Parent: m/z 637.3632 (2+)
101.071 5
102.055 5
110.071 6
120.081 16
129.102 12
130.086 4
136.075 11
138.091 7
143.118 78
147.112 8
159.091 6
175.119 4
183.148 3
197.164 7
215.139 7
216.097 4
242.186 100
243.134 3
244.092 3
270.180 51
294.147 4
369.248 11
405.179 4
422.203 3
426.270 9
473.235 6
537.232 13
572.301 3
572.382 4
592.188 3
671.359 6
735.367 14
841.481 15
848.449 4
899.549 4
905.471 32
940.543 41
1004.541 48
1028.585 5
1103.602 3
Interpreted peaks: 147.112 [y(1)], 294.147 [y(2)], 422.203 [y(3)], 537.232 [y(4)], 735.367 [y(6)], 848.449 [y(7)], 905.471 [y(8)], 1004.541 [y(9)], 1103.602 [y(10)], 270.180 [b(2)], 369.248 [b(3)], 426.270 [b(4)], 129.102 [y(1)-H2O], 130.086 [y(1)-NH3], 405.179 [y(3)-NH3], 473.235 [y(4)-CH4SO], 572.301 [y(5)-CH4SO], 940.543 [y(9)-CH4SO], 143.118 [a(1)], 242.186 [a(2)], 216.097 [int. DQ-CO], 244.092 [int. DQ], 101.071 [imm. Q]
Interpretation: (cam)-LVVGIVVDQM(ox)K (80%) or something else (20%)

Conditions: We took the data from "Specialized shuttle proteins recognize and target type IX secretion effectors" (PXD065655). Sample species: Flavobacterium johnsoniae. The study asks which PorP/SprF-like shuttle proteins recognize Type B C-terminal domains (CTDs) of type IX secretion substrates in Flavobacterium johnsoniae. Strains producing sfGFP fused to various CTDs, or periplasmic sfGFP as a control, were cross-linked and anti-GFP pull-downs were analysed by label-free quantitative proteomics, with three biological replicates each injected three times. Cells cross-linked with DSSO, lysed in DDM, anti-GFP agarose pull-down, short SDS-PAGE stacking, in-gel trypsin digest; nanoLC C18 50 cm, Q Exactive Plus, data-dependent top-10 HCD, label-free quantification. Experimental condition: strain: CJ1827 (streptomycin-resistant derivative of ATCC 17061); material: cell lysate; medium: Casitone Yeast Extract (CYE); extract: anti-GFP co-immunoprecipitation after DSSO cross-linking. Proteolysis was carried out with trypsin. The mass spectrometer was Q Exactive Plus. Peaks come from MaxQuant's processed lists, in which most multiply charged fragments are given as 1+.